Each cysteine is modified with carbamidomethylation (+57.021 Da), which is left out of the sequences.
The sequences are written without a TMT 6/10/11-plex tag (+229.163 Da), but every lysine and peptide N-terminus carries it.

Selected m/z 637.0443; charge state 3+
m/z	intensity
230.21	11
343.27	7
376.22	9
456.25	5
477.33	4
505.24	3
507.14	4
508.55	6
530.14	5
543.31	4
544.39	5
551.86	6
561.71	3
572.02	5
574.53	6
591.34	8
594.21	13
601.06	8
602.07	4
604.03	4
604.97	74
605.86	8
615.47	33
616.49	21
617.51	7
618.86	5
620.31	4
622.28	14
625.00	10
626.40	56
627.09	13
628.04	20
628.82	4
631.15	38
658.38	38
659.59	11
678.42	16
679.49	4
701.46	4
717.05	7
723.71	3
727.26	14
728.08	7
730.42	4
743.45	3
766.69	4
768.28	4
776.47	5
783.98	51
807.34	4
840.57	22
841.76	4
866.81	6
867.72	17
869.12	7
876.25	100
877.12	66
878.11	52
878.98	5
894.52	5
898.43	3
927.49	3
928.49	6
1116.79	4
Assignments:
343.27 → b1
376.22 → y1
456.25 → b2
477.33 → y2
508.55 → b5 2+
543.31 → b3
551.86 → b6 2+
591.34 → y3
626.40 → y7 2+
631.15 → prec-H2O 3+
658.38 → b4
678.42 → y4
679.49 → y4 isotope
717.05 → b9 2+
727.26 → y9 2+
783.98 → y10 2+
807.34 → y5
894.52 → y6
Top hit: ILSDKSESNTK (firm, 99%)
Modifications: only the fixed ones | Molecular formula: C74[13C]12H148N17[15N]3O27 | Calculated mass: 1908.1136 Da | Mass error: -1.3 ppm | Share of listed intensity explained: 31% | Source protein: Autophagy-related protein 2 homolog B (ATG2B, Q96BY7)

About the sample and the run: The biological material was derived from Homo sapiens. Experimental condition: fraction: 17. The proteins were cleaved with trypsin. Peptides were fragmented with CID and the spectra were recorded on Orbitrap Fusion Lumos. Fragments were measured at unit resolution, so match them within 0.5 m/z.